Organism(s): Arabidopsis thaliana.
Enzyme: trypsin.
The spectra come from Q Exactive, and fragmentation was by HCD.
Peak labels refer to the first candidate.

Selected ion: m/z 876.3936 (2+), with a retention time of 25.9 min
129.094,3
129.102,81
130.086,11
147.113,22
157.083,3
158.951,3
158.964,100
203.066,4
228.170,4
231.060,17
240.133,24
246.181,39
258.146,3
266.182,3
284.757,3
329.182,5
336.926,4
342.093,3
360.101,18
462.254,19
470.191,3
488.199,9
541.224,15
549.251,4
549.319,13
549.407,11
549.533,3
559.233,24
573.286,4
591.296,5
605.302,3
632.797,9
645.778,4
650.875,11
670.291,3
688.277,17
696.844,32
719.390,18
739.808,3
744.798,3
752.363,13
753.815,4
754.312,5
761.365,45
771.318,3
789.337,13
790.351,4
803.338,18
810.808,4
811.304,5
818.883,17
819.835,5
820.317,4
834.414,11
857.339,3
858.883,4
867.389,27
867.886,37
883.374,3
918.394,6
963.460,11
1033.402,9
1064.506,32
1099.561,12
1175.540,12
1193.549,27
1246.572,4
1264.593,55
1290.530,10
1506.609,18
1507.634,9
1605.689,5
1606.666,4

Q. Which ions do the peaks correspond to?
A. 129.102 [y1-18], 130.086 [y1-17], 147.113 [y1], 203.066 [a2], 228.170 [y2-18], 231.060 [b2], 240.133 [int. EK-18], 246.181 [y2], 258.146 [int. EK], 329.182 [int. EKA], 342.093 [b3-18], 360.101 [b3], 462.254 [y4], 470.191 [b4-18], 488.199 [b4], 541.224 [b5-18], 559.233 [b5], 573.286 [y5-18], 591.296 [y5], 632.797 [y11^2], 688.277 [b6], 696.844 [y12^2], 719.390 [y6], 744.798 [b13-18^2], 752.363 [y13-18^2], 753.815 [b13^2], 754.312 [b13^2+i], 761.365 [y13^2], 771.318 [b7-18], 803.338 [b14^2], 818.883 [y14^2], 834.414 [y7], 867.389 [prec-18^2], 867.886 [prec-17^2], 963.460 [y8], 1033.402 [b9], 1064.506 [y9], 1175.540 [y10-18], 1193.549 [y10], 1246.572 [y11-18], 1264.593 [y11], 1290.530 [b11], 1506.609 [b13], 1605.689 [b14]

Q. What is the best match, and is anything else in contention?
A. DDEKAETEDKESEVK - secure, 99%

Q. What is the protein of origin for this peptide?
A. DEK domain-containing chromatin-associated protein 3 (DEK3, Q9SUA1), residues 61 to 75 (shared; other genes: 3).

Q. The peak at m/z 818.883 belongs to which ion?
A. Identity of m/z 818.883: y14^2 - the last 14 residues (DEKAETEDKESEVK), charge 2+.

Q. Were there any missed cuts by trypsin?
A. The chain stayed uncut after K4 and K10, which makes 2.

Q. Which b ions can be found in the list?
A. b2, b3, b4, b5, b6, b9, b11, b13 and b14.